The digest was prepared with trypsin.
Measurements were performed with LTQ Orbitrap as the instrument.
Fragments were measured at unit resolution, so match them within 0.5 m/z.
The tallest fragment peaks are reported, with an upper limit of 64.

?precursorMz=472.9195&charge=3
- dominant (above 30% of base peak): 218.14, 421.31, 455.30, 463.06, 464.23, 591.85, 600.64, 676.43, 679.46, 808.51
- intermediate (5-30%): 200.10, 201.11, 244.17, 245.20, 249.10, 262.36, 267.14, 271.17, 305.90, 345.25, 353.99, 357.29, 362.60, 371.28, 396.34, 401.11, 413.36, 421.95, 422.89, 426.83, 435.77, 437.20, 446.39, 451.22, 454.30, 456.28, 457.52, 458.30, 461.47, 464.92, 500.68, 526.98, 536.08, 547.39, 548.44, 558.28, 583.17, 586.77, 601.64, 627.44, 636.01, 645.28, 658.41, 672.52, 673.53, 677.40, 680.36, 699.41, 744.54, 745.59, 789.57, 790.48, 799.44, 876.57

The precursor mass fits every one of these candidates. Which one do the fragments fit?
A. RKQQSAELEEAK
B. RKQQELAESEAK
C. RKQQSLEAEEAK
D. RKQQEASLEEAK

Option C: RKQQSLEAEEAK. Matching the b and y ions to the spectrum gives 9 for A, 7 for B, 12 for C and 9 for D.

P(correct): 99%
Fragment assignments: 218.14 is y2 +AK, 547.39 is y5 +AEE, 676.43 is y6 +E, 789.57 is y7 +L, 876.57 is y8 +S, 421.31 is y11^3 +KQQ, 413.36 is b3 +RKQ, 271.17 is b4^2 +Q, 371.28 is b6^2 +SL, 435.77 is b7^2 +E, 536.08 is b9^2 +AE, 600.64 is b10^2 +E, 636.01 is b11^2 +A, 458.30 is y4-H2O, 658.41 is y6-H2O, 396.34 is b3-NH3, 426.83 is b7-H2O^2, 526.98 is b9-H2O^2, 548.44 is y5 M+1, 677.40 is y6 M+1